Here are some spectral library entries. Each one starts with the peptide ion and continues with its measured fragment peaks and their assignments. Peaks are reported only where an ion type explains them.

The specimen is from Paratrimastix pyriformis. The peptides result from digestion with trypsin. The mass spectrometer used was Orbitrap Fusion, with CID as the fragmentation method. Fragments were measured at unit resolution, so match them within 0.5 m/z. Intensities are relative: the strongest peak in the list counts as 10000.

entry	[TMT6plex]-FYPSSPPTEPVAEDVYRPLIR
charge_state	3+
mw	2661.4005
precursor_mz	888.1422
349.30 = 617 "a1" / 377.27 = 1501 "b1" / 458.88 = 1835 "y7++" / 498.29 = 781 "y4" / 512.19 = 668 "a2"
516.32 = 646 "y8++" / 540.21 = 2673 "b2" / 541.32 = 541 "b2 13C" / 714.87 = 2454 "y12++" / 724.29 = 556 "b4"
793.50 = 864 "b5-H2O" / 811.30 = 1360 "b5" / 873.88 = 606 "b14++" / 877.97 = 604 "y15++" / 926.60 = 2224 "y16++"
969.87 = 571 "y17++" / 1062.53 = 10000 "y19++" / 1143.94 = 3889 "y20++" / 1188.37 = 653 "b19++" / 1235.64 = 1256 "b9"
1236.66 = 1193 "b9 13C" / 1245.07 = 1639 "b20++"
//
Chance of being right: 99%

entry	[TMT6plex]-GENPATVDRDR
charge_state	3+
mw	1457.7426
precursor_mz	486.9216
175.19 = 3503 "y1" / 223.76 = 5127 "y3++" / 290.20 = 419 "y2" / 391.26 = 602 "b6-H2O++" / 400.24 = 576 "b6++"
416.24 = 1029 "b2" / 465.72 = 1604 "y8++" / 481.09 = 3789 "precursor-H2O+++" / 522.37 = 1665 "y9++" / 530.31 = 5757 "b3"
531.32 = 1328 "b3 13C" / 544.21 = 874 "y4-NH3" / 585.60 = 773 "b9++" / 633.91 = 712 "b10-H2O++" / 642.74 = 10000 "b10++"
698.26 = 464 "b5" / 744.32 = 1863 "y6-NH3" / 745.29 = 612 "y6-NH3 13C" / 761.23 = 492 "y6" / 1013.43 = 2205 "b8"
1014.47 = 958 "b8 13C"
//
Chance of being right: 99%

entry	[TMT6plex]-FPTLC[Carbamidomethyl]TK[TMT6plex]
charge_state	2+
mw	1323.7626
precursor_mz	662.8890
349.21 = 1870 "a1" / 376.34 = 786 "y1" / 377.22 = 4163 "b1" / 378.12 = 249 "b1 13C" / 477.38 = 667 "y2"
575.28 = 307 "b3" / 620.43 = 252 "y3-NH3" / 637.36 = 1003 "y3" / 654.11 = 1681 "precursor-H2O++" / 688.37 = 303 "b4"
750.60 = 693 "y4" / 848.36 = 325 "b5" / 851.35 = 360 "y5" / 930.48 = 259 "y6-H2O" / 948.69 = 10000 "y6"
//
Chance of being right: 99%

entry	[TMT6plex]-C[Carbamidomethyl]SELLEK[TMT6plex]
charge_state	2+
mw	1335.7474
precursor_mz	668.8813
376.36 = 5430 "y1" / 390.30 = 1865 "b1" / 505.25 = 3860 "y2" / 606.31 = 2257 "b3" / 618.25 = 2854 "y3"
659.93 = 10000 "precursor-H2O++" / 719.32 = 4871 "b4" / 731.30 = 1692 "y4" / 832.39 = 2598 "b5" / 947.52 = 3354 "y6"
961.43 = 3711 "b6" / 962.45 = 1620 "b6 13C"
//
Chance of being right: 98%

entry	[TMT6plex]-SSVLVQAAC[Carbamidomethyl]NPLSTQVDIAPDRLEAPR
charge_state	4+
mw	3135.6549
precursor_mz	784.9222
358.29 = 2076 "b5++" / 422.46 = 1505 "b6++" / 457.93 = 6206 "b7++" / 503.40 = 1038 "b3" / 513.02 = 709 "y9++"
616.38 = 4075 "b4" / 626.88 = 2224 "y11++ or y17+++" / 664.87 = 866 "y18+++" / 676.48 = 793 "y12++" / 715.46 = 2788 "b5"
716.55 = 587 "b5 13C" / 718.25 = 1991 "y19+++" / 740.37 = 499 "y13++" / 741.92 = 845 "y20+++" / 765.63 = 1388 "y21+++"
808.44 = 1171 "y22+++" / 834.71 = 1298 "y15++" / 841.35 = 588 "y23+++" / 843.52 = 1385 "b6" / 914.65 = 829 "b7"
939.95 = 10000 "y17++" / 985.65 = 1228 "b8" / 986.56 = 527 "b8 13C" / 996.51 = 2002 "y18++" / 1076.98 = 8115 "y19++"
1147.63 = 979 "y21++"
//
Chance of being right: 99%

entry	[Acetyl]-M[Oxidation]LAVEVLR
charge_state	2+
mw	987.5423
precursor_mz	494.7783
175.20 = 1695 "y1" / 190.09 = 6603 "b1" / 288.29 = 1815 "y2" / 303.24 = 3570 "b2" / 374.17 = 4666 "b3"
387.39 = 1129 "y3" / 400.29 = 2000 "y7++" / 473.10 = 4333 "b4" / 474.16 = 877 "b4 13C" / 485.81 = 3840 "precursor-H2O++"
516.27 = 4893 "y4" / 615.42 = 5905 "y5" / 686.28 = 4827 "y6" / 701.39 = 1931 "b6" / 799.46 = 10000 "y7"
814.40 = 1085 "b7"
//
Chance of being right: 99%